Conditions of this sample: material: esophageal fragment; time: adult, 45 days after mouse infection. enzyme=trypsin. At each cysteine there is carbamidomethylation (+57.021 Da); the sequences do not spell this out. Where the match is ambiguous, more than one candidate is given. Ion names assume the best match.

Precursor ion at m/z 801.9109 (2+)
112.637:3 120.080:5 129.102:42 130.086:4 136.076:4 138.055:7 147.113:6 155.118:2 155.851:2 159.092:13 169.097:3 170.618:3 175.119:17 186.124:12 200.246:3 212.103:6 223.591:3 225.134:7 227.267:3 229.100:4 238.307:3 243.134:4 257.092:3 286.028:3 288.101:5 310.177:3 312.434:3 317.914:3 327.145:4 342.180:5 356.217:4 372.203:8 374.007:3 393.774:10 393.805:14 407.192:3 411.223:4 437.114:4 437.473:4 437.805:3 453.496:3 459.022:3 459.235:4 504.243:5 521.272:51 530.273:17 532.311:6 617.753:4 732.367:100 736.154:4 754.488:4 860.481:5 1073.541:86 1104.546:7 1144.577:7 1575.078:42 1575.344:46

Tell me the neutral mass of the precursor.
The calculation (m/z − 1.00728) × 2 returns 1601.807 Da.

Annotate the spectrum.
mz,ion
147.113,y_1
310.177,y_2
521.272,y_4
732.367,y_6
1073.541,y_9
1144.577,y_10
186.124,b_2
372.203,b_3
459.235,b_4
530.273,b_5
129.102,y_1-H2O
130.086,y_1-NH3
407.192,y_3-NH3
504.243,y_4-NH3
169.097,b_2-NH3
212.103,int PN
229.100,int PM
136.076,imm. Y
159.092,imm. W

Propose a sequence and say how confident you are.
1. GKWSAPMIPNPNYK, 0.98